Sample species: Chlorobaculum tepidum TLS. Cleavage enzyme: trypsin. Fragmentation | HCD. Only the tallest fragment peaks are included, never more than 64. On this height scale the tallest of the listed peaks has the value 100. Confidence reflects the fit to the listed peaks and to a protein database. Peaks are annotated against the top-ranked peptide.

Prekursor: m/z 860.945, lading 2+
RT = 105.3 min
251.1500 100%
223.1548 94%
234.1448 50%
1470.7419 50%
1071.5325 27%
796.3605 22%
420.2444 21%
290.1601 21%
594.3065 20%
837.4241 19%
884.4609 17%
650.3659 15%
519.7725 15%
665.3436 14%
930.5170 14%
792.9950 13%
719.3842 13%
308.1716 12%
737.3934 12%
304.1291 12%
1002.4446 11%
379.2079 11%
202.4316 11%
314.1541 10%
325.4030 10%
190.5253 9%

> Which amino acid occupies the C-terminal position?
Lysine (K)

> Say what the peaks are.
223.15 → a2
234.14 → y2
251.15 → b2
290.16 → b3-H2O
308.17 → b3
379.21 → b4
420.24 → y4
519.77 → b11-H2O++
594.31 → y6
650.37 → b7
665.34 → y7
719.38 → b8-H2O
737.39 → b8
837.42 → y9
884.46 → b9
1071.53 → y11
1470.74 → y16

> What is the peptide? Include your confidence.
HLGAGTLSFTAASSSVSK (confidence 99%)

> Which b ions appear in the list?
b2, b3, b4, b7, b8 and b9.

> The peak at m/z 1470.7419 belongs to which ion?
m/z 1470.7419: y16, the last 16 residues (GAGTLSFTAASSSVSK), charge 1+.

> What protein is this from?
Aspartate carbamoyltransferase catalytic subunit (pyrB, Q8KBI7), residues 66 to 83.

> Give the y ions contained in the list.
y2, y4, y6, y7, y9, y11 and y16.